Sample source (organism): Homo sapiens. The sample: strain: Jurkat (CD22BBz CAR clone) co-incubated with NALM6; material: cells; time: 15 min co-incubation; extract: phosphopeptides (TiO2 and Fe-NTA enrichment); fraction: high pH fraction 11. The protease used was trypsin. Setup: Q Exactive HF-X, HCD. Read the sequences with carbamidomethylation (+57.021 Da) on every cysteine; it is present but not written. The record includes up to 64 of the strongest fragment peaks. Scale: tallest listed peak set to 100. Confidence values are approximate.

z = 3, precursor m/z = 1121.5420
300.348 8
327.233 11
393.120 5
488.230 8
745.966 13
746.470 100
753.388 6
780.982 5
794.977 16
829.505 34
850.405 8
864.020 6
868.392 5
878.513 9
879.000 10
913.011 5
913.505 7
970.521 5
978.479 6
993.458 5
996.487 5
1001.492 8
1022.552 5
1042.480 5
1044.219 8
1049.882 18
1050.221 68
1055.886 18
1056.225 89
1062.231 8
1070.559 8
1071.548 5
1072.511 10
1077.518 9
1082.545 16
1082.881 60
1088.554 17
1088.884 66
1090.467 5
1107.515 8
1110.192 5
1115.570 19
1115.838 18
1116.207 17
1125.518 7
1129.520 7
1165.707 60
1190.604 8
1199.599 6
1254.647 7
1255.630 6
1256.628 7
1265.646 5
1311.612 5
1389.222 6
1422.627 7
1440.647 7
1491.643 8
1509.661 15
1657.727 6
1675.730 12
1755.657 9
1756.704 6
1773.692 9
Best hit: EEK[Label:2H(4)]DK[Label:2H(4)]DDQEWES[Phospho]PS[Phospho]PPK[Label:2H(4)]PTVFISGVIAR[Label:13C(6)]
Confidence: probable
Modified residues: a SILAC label on K3, a SILAC label on K5, phosphorylation on S12, phosphorylation on S14, a SILAC label on K17 and a heavy SILAC label on R28 | Formula: C135[13C]6H208[2H]12N36O54P2 | Precursor mass error: +1.1 ppm | Share of listed intensity explained: 38% | Cleavages seen: 5 of 27 | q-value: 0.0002 | Source protein: Death-associated protein 1 (DAP, P51397) | Species: Homo sapiens | Observed mass: 3361.604 Da
Peak annotations: 327.233: int(PPK[Label:2H(4)]), 488.230: b4-H2O, 746.470: y14++, 753.388: b6, 780.982: y15-H3PO4++, 829.505: y16-H3PO4++, 850.405: b7-H2O, 913.011: y17-H3PO4++, 913.505: y17-H3PO4++ isotope, 1070.559: y19-H3PO4++, 1088.884: p-H3PO4+++, 1090.467: b17-H2O++, 1107.515: b9-H2O, 1125.518: b9, 1165.707: y11, 1256.628: y22-H3PO4++, 1422.627: b11-H2O, 1440.647: b11, 1509.661: b12-H3PO4